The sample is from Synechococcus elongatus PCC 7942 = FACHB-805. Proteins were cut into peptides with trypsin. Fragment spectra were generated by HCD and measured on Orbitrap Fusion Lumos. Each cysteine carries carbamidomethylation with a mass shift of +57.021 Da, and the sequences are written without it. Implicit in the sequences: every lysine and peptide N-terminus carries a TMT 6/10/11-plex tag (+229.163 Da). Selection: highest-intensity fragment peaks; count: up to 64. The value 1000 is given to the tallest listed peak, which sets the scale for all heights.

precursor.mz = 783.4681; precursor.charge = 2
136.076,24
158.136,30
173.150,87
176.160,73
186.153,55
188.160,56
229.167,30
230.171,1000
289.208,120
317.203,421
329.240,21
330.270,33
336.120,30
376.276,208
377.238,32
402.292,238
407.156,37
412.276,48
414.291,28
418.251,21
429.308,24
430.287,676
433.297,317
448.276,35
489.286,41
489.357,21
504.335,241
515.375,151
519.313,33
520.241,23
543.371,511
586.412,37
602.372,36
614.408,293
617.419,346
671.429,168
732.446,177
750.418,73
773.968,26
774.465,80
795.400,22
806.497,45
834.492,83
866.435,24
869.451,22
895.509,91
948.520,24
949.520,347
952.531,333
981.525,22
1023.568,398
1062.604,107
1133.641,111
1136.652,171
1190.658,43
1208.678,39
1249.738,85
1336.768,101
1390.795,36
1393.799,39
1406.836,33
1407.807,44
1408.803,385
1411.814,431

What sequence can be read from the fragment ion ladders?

In neutral form, the 2+ precursor at m/z 783.4681 has a mass of 1564.922 Da.

y series, reading in from the C-terminus, initial value water plus a proton (19.018):
y1 376.276: +357.258 = K(+229.16)
y2 433.297: +57.021 = G
y3 504.335: +71.038 = A
y4 617.419: +113.084 = L/I
y5 732.446: +115.027 = D
y6 895.509: +163.063 = Y
y7 952.531: +57.022 = G
y8 1023.568: +71.037 = A
y9 1136.652: +113.084 = L/I
y10 1249.738: +113.086 = L/I
Last y ion to whole peptide (MH+): 316.19 = S with the terminal +229.16

b-ion ladder, read starting at the N-terminus, from a single proton (1.007):
b1 317.203: +316.196 = S with the terminal +229.16
b2 430.287: +113.084 = L/I
b3 543.371: +113.084 = L/I
b4 614.408: +71.037 = A
b5 671.429: +57.021 = G
b6 834.492: +163.063 = Y
b7 949.520: +115.028 = D
b8 1062.604: +113.084 = L/I
b9 1133.641: +71.037 = A
b10 1190.658: +57.017 = G
From the final b ion to the full peptide (MH+, water subtracted): 357.26 = K(+229.16)

Spectrum assigned to SLIAGYDLAGK (calc. 1564.923 Da). The steps do not tell L from I, so the letters chosen there are not shown by the ladders.

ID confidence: very strong
What each peak is:
230.17	cleaved tag
430.29	b2
543.37	b3
317.20	b1
1023.57	y8
949.52	b7
617.42	y4
952.53	y7
433.30	y2
614.41	b4
504.34	y3
402.29	a2
376.28	y1
732.45	y5
1136.65	y9
671.43	b5
515.38	a3
289.21	a1
1133.64	b9
1062.60	b8
895.51	y6
1249.74	y10
834.49	b6
774.47	prec-H2O 2+
412.28	b2-H2O
806.50	a6
1190.66	b10
586.41	a4
407.16	int AGYD
336.12	int GYD
136.08	Imm-Y